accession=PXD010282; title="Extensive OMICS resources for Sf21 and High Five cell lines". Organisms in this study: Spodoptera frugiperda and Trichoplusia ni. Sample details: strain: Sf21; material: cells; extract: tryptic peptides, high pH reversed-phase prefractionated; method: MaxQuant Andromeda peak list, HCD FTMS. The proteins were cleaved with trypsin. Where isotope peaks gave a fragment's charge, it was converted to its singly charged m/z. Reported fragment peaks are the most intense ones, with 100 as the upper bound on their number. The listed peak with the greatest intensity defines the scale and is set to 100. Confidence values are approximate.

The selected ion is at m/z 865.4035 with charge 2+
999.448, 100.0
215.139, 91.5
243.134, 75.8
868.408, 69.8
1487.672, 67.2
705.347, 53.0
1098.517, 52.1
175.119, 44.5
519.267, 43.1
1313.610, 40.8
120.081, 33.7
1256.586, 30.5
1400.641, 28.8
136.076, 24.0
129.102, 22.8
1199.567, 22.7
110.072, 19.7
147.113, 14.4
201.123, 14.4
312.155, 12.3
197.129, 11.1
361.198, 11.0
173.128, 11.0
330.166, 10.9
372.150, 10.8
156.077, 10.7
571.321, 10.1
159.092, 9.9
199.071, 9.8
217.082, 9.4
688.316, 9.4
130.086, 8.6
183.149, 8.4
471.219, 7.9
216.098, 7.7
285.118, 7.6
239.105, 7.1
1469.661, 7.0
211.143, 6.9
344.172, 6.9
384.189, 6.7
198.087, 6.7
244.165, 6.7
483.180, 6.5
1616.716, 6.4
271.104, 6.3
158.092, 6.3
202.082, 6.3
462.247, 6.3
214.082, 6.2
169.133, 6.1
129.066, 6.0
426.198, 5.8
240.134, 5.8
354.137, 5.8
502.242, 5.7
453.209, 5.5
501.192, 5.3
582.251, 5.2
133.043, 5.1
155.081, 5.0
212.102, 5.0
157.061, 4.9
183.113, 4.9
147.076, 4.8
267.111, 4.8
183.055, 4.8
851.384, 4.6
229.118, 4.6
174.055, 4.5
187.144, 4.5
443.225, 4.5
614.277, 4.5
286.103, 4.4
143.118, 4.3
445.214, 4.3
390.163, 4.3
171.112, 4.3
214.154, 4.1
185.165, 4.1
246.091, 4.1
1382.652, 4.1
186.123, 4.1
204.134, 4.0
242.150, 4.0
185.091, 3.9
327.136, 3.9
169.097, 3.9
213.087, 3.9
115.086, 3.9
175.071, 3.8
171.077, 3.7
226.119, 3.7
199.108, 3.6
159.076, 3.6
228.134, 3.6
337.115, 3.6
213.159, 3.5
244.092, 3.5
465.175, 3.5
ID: IESSGGTVMYWGTWR
Confidence: 0.99
Modified residues: none; Chemical formula: C78H112N20O23S; Monoisotopic mass: 1728.7930 Da; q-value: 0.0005; Measured neutral mass: 1728.792 Da
Peak annotations: 136.076 Y immonium, 147.076 internal SS-CO, 157.061 internal SS-H2O, 158.092 y(1)-NH3, 159.076 internal GT, 159.092 W immonium, 173.128 internal TV-CO, 175.071 internal SS, 175.119 y(1), 183.113 internal TV-H2O, 198.087 internal GGT-H2O, 199.071 internal ES-H2O, 201.123 internal TV, 202.082 internal SGG, 215.139 a(2), 216.098 internal GGT, 217.082 internal ES, 243.134 b(2), 312.155 b(3)-H2O, 330.166 b(3), 344.172 y(2)-NH3, 361.198 y(2), 445.214 y(3)-NH3, 462.247 y(3), 502.242 y(4)-NH3, 519.267 y(4), 614.277 b(7)-H2O, 688.316 y(5)-NH3, 705.347 y(5), 851.384 y(6)-NH3, 868.408 y(6), 999.448 y(7), 1098.517 y(8), 1199.567 y(9), 1256.586 y(10), 1313.610 y(11), 1400.641 y(12), 1469.661 y(13)-H2O, 1487.672 y(13), 1616.716 y(14)